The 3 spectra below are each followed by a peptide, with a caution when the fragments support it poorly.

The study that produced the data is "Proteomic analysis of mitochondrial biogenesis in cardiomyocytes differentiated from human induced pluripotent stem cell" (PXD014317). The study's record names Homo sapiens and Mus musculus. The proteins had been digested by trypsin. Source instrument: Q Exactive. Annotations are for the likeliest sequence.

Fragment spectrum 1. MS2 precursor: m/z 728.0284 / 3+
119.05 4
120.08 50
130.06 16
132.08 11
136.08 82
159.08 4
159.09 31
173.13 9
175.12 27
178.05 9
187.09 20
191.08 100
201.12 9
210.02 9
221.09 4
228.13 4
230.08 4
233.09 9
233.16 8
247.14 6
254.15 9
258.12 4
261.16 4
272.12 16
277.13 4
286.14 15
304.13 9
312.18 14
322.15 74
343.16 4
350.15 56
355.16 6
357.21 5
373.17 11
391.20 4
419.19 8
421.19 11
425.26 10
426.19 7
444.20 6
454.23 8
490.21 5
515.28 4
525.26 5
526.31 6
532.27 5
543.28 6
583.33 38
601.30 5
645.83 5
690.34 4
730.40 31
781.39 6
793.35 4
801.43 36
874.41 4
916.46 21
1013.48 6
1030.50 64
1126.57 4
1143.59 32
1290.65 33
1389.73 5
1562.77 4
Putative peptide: no confident match

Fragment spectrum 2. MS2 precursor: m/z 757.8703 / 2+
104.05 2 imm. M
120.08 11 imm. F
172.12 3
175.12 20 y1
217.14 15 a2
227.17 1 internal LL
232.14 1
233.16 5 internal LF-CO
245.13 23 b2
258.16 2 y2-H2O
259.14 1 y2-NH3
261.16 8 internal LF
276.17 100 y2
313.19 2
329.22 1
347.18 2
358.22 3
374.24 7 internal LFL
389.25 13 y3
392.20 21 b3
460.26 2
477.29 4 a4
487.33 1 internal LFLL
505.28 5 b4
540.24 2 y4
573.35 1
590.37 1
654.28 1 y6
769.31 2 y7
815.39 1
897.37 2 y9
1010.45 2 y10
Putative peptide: MLFLLGADGGC[Trioxidation]ITR (90%)
Precursor error: -0.6 ppm; Cleavages seen: 10 of 13; Protein: NADH-ubiquinone oxidoreductase 75 kDa subunit, mitochondrial (Ndufs1, Q91VD9)

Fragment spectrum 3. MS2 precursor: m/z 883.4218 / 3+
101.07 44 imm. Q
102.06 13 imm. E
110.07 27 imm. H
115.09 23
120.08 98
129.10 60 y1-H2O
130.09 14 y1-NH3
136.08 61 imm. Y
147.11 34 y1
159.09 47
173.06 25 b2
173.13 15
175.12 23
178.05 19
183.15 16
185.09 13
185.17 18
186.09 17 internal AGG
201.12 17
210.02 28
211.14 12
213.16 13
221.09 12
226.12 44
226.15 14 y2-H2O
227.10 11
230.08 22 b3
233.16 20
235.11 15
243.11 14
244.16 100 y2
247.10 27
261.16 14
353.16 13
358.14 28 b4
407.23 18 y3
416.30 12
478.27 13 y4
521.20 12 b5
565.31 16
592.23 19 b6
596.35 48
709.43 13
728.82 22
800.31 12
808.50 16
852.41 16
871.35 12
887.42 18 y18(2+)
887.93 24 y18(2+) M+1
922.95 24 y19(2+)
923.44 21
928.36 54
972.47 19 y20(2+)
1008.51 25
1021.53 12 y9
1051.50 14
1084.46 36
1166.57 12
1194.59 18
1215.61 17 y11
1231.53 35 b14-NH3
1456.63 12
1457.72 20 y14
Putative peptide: DGGQYALVAACAAGGQGHAMIVEAYPK (99%)
Precursor error: -3.3 ppm; Cleavages seen: 15 of 26; Protein: Trifunctional enzyme subunit beta, mitochondrial (Hadhb, Q99JY0)